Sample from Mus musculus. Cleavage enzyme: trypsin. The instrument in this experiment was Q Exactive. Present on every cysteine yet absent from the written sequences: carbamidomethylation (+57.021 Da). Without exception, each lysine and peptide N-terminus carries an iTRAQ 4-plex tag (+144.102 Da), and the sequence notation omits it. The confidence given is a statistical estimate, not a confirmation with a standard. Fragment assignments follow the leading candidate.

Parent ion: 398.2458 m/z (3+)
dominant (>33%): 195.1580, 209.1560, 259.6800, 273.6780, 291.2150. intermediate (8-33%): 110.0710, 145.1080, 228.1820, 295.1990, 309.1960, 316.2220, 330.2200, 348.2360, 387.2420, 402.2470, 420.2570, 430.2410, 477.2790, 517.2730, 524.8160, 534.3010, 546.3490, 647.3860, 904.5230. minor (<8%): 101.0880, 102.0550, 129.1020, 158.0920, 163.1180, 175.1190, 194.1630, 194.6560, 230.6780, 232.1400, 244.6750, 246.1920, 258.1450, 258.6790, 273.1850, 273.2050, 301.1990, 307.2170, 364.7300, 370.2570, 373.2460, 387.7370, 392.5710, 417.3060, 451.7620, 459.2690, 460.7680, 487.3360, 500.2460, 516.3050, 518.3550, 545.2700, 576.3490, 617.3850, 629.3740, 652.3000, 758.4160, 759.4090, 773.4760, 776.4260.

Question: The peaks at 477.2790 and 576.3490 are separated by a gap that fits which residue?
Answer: The distance between the peaks is 99.0700, which fits the residue mass of valine (V), 99.0684.

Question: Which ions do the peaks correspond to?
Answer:
mz,ion
291.2150,y1
209.1560,b1^2
145.1080,intact tag
309.1960,b3^2
348.2360,y2
477.2790,y3
776.4260,y6
459.2690,y3-H2O
102.0550,imm E
392.5710,p-NH3^3
758.4160,y6-H2O
417.3060,b1
244.6750,b2^2
273.2050,y1-H2O
617.3850,b3
451.7620,b6^2
576.3490,y4

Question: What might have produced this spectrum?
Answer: KAEVEGK (prob. 0.98)

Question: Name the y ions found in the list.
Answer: y1, y2, y3, y4 and y6.

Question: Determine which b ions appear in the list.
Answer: b1, b2, b3 and b6.